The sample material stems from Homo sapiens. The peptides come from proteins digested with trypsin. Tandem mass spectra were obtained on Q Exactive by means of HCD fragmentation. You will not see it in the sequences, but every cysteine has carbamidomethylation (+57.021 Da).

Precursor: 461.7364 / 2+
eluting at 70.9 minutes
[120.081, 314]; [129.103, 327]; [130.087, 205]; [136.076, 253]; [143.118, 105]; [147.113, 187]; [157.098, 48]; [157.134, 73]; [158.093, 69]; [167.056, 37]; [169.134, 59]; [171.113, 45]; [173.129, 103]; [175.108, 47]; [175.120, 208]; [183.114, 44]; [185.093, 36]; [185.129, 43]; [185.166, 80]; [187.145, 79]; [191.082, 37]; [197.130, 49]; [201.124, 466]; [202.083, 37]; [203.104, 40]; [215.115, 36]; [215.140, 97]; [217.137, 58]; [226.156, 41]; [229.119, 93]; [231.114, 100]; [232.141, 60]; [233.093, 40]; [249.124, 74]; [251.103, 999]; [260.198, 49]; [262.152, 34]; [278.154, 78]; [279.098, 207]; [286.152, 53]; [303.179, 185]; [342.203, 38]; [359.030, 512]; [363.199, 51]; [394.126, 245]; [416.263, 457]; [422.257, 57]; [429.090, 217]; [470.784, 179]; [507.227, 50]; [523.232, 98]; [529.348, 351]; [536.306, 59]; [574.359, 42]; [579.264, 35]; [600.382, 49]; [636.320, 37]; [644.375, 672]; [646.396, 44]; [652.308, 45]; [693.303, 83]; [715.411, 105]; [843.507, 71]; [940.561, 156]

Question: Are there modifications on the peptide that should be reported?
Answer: Nope.

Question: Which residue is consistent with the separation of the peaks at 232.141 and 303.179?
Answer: gap=71.038; residue=alanine (A); residue mass=71.037

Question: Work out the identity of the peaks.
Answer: y1 +R 175.120; y2 +G 232.141; y3 +A 303.179; y4 +L 416.263; y5 +I 529.348; y6 +D 644.375; b2 +DY 279.098; b3 +D 394.126; y1-NH3 158.093; y2-NH3 215.115; y3-NH3 286.152; a2 251.103; LA-CO internal 157.134; LA internal 185.129; DI-CO internal 201.124; DI internal 229.119; DIL internal 342.203; Y immonium 136.076

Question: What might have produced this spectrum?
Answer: DYDILAGR (confident)

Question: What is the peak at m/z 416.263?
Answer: m/z 416.263 is y4: the last 4 residues (LAGR), charge 1+.

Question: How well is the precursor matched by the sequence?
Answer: Using the theoretical m/z of 461.7351, one obtains an error of +2.9 ppm.